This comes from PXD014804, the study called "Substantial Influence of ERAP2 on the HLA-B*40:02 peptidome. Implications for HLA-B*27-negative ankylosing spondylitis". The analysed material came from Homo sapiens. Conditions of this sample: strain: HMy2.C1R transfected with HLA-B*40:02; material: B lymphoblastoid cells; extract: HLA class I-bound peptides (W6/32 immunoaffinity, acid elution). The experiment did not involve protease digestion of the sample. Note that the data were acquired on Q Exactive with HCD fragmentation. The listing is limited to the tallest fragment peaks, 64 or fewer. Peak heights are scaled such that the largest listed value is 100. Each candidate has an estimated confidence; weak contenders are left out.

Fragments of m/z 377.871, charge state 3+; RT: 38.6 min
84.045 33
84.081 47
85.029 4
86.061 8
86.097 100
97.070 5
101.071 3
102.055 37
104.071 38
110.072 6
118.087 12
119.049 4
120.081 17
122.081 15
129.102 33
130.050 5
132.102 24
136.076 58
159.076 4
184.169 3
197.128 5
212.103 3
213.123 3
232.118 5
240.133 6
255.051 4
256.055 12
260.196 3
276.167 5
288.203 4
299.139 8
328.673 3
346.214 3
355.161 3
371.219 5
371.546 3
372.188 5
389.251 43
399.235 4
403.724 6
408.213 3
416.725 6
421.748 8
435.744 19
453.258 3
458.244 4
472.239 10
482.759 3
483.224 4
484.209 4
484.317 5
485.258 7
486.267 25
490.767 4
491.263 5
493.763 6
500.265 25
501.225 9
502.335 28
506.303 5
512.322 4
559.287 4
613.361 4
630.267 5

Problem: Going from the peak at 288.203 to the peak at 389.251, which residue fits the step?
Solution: The spacing comes out at 101.048. That corresponds to threonine (T), residue mass 101.048.

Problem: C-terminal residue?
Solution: Leucine or isoleucine, written L/I.

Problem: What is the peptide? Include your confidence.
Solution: KENEELTRI, probability 0.99

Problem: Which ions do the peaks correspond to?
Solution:
y1 +I: 132.102
y2 +R: 288.203
y3 +T: 389.251
y4 +L: 502.335
b3 +KEN: 372.188
b4 +E: 501.225
b5 +E: 630.267
y5-H2O: 613.361
b2-H2O: 240.133
b3-NH3: 355.161
b4-H2O: 483.224
b4-NH3: 484.209
E-H2O immonium: 84.045
K-NH3 immonium: 84.081
L/I immonium: 86.097
E immonium: 102.055